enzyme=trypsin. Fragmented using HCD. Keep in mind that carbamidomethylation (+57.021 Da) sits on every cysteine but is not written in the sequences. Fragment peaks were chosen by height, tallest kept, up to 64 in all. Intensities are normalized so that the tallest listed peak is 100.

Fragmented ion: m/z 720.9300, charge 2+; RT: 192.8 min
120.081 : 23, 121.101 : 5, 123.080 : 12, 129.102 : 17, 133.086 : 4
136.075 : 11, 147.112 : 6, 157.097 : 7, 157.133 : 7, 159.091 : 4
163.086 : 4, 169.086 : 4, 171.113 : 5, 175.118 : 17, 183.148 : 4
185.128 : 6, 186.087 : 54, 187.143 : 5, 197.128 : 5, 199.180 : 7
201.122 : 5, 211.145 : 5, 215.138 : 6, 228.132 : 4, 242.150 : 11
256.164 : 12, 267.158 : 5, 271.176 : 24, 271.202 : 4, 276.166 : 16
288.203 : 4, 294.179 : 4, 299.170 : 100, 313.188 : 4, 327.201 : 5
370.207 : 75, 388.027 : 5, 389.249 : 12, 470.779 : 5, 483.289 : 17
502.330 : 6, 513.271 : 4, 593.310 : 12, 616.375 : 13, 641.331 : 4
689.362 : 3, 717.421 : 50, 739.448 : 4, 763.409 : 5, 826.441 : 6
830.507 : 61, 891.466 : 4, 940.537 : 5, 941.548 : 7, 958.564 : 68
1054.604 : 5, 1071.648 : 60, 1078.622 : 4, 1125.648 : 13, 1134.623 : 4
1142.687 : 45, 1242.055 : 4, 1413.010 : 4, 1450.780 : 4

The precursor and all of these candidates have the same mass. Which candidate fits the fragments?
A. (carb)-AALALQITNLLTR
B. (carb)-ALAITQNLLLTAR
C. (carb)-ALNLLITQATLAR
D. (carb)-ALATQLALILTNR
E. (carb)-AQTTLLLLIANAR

Choose A, (carb)-AALALQITNLLTR.

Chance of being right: 0.99
Explained peaks: internal-AL-CO at 157.133, y1 at 175.118, internal-AL at 185.128, b2 at 186.087, internal-IT-CO at 187.143, internal-IT-H2O at 197.128, internal-IT at 215.138, internal-NL at 228.132, internal-LQ at 242.150, internal-ALA at 256.164, a3 at 271.176, y2 at 276.166, b3 at 299.170, internal-ALQ at 313.188, b4 at 370.207, y3 at 389.249, y8-H2O^2 at 470.779, b5 at 483.289, y4 at 502.330, y5 at 616.375, y6 at 717.421, y7 at 830.507, y8 at 958.564, y9 at 1071.648, y10-NH3 at 1125.648, y10 at 1142.687